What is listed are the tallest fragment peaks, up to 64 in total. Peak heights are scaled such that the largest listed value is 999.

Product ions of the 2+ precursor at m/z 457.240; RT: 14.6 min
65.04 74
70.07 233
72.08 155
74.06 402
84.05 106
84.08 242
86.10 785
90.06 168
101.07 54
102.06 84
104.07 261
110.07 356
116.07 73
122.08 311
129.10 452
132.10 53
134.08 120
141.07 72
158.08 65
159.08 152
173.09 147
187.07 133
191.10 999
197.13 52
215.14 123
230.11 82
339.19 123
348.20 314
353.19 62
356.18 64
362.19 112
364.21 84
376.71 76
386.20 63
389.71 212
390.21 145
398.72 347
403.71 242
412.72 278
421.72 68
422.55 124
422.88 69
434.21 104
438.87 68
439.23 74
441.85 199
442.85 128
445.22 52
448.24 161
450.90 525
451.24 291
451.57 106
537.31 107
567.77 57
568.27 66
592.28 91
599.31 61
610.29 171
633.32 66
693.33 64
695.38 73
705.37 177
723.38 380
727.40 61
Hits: {"GEKHGTITA": "near certain"}
Modified residues: none
Molecular formula: C38H64N12O14
Monoisotopic mass: 912.4665 Da
Matched intensity: 52%
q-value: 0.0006
Protein: CCA tRNA nucleotidyltransferase 1, mitochondrial (TRNT1, Q96Q11)
Protein positions: 105-113
Measured neutral mass: 912.465 Da
Fragment annotation:
90.06  y1
191.10  y2
599.31  y6
727.40  y7
364.21  y7²⁺
187.07  b2
610.29  b6
723.38  b7
362.19  b7²⁺
412.72  b8²⁺
173.09  y2-H2O
434.21  b4-H2O
592.28  b6-H2O
705.37  b7-H2O
353.19  b7-H2O²⁺
403.71  b8-H2O²⁺
159.08  a2
695.38  a7
448.24  prec-H2O²⁺
197.13  internal TI-H2O
215.14  internal TI
74.06  imm. T
84.05  imm. E-H2O
84.08  imm. K-NH3
86.10  imm. L/I
102.06  imm. E
110.07  imm. H

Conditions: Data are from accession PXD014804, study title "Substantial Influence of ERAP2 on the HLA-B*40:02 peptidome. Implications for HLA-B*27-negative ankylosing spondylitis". The biological material was derived from Homo sapiens. Experimental condition: strain: HMy2.C1R transfected with HLA-B*40:02; material: B lymphoblastoid cells; extract: HLA class I-bound peptides (W6/32 immunoaffinity, acid elution). No protease digestion was performed before the peptides were measured. Acquired on Q Exactive with HCD.